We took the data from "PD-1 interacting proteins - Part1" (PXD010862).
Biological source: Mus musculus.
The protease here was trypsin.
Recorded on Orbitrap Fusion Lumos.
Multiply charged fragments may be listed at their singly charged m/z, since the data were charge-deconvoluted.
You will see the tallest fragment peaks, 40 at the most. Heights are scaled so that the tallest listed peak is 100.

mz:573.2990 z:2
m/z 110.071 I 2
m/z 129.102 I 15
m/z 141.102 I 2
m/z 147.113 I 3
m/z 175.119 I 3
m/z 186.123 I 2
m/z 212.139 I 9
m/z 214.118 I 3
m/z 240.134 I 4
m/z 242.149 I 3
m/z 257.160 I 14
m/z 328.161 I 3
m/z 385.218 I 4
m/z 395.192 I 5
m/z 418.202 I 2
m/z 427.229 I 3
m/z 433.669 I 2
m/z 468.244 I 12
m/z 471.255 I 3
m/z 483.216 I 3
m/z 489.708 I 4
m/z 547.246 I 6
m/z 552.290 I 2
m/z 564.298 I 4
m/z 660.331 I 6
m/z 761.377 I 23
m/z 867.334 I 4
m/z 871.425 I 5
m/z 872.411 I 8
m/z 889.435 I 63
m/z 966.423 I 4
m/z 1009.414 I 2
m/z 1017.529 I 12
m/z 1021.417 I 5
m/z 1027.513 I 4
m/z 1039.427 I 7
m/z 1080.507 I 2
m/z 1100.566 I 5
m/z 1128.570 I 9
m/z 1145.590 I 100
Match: [Carbamidomethyl]-AKQTLENER [fair, 65%]; alternatively AK[Carbamidomethyl]QTLENER [speculative, 20%]
The peaks do not settle the modification site.
Protein's organism: Mus musculus
Neutral mass: 1144.583 Da
Peak identities (best match): {"y1": 175.12, "b2-NH3": 240.13, "b2": 257.16, "b3": 385.22, "y3": 418.20, "y4": 547.25, "prec-H2O²⁺": 564.30, "y5": 660.33, "y6": 761.38, "y7-H2O": 871.43, "y7-NH3": 872.41, "y7": 889.44, "y8": 1017.53, "prec": 1145.59}